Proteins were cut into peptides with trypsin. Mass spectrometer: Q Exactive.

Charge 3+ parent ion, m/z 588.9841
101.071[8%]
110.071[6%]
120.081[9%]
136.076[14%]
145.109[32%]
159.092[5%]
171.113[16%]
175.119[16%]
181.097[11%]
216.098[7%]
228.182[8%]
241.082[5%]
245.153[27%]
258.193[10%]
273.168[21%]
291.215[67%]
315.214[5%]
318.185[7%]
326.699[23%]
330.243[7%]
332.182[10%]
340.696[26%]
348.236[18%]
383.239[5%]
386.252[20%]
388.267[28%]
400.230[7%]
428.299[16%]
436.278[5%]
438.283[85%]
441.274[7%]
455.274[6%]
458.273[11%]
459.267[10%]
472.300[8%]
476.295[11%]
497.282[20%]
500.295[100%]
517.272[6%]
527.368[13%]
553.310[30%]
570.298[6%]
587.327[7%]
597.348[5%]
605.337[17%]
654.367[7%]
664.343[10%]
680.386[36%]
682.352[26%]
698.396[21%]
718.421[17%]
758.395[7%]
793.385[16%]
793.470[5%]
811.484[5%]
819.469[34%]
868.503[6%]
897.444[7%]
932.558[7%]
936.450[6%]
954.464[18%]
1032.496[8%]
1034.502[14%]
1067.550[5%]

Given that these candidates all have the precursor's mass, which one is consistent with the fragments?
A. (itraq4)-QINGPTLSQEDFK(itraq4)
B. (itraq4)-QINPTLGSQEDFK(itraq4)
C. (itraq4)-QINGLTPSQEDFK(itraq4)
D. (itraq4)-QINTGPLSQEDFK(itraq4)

The peptide is (itraq4)-QINPTLGSQEDFK(itraq4) (B). b and y ions matched to peaks: 10 for A, 14 for B, 9 for C and 9 for D.

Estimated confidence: 0.99
Interpreted peaks:
- y1 +K(itraq4), 291.22
- y2 +F, 438.28
- y3 +D, 553.31
- y4 +E, 682.35
- y6 +SQ, 897.44
- y7 +G, 954.46
- y8 +L, 1067.55
- b1 +(itraq4)-Q, 273.17
- b2 +I, 386.25
- b3 +N, 500.30
- b4 +P, 597.35
- b5 +T, 698.40
- b6 +L, 811.48
- b7 +G, 868.50
- y4-H2O, 664.34
- y5-NH3, 793.39
- y7-H2O, 936.45
- b5-H2O, 680.39
- b6-H2O, 793.47
- a3, 472.30
- LG internal, 171.11
- SQ internal, 216.10
- imm(Q), 101.07
- imm(F), 120.08
- intact tag, 145.11